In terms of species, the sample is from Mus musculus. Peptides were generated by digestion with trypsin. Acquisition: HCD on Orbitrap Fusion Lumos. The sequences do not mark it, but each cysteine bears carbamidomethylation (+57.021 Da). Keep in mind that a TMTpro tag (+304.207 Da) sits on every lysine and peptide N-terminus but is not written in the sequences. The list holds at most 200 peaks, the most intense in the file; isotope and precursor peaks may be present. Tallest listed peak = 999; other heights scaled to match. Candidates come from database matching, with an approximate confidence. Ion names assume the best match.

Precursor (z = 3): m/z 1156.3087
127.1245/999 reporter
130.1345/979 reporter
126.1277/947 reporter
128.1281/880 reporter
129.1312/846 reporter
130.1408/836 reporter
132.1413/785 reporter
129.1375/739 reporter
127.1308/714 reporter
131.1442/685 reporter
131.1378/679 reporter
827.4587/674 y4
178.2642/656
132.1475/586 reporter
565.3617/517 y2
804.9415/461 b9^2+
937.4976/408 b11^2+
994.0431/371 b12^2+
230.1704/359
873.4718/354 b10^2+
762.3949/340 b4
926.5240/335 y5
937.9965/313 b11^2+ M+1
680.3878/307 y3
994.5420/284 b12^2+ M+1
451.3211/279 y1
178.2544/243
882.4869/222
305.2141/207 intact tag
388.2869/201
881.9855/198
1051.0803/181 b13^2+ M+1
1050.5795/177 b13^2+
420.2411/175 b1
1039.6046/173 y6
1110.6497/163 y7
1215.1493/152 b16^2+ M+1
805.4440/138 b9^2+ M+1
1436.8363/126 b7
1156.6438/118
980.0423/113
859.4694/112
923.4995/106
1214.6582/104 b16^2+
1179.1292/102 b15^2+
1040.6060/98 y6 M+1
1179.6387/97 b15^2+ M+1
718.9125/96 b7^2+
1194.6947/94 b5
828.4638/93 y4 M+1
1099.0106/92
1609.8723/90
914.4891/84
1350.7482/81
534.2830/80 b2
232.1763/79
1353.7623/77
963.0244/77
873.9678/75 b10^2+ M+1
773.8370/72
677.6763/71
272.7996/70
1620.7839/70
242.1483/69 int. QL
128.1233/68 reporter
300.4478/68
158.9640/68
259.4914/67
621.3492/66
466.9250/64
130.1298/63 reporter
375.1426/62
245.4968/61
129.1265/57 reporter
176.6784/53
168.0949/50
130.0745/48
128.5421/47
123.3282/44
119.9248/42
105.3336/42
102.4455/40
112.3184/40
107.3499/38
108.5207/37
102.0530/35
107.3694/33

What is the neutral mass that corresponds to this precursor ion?
The neutral mass is 3465.904 Da, from (m/z − 1.00728) × 3.

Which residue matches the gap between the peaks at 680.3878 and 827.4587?
Peak-to-peak difference 147.0709; matches phenylalanine (F), residue mass 147.0684.

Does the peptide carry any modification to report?
Yes (deamidation on N1).

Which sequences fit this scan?
N[Deamidated]NIDKLEGDHQLIQEALVFDNK [probable]

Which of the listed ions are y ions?
y1, y2, y3, y4, y5, y6 and y7.

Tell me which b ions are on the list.
b1, b2, b4, b5, b7, b9, b10, b11, b12, b13, b15 and b16.

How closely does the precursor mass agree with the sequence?
The m/z should be 1156.3048 in theory, so the error is +3.4 ppm.

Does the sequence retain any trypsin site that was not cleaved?
Cleavage was missed after K5, for a total of 1.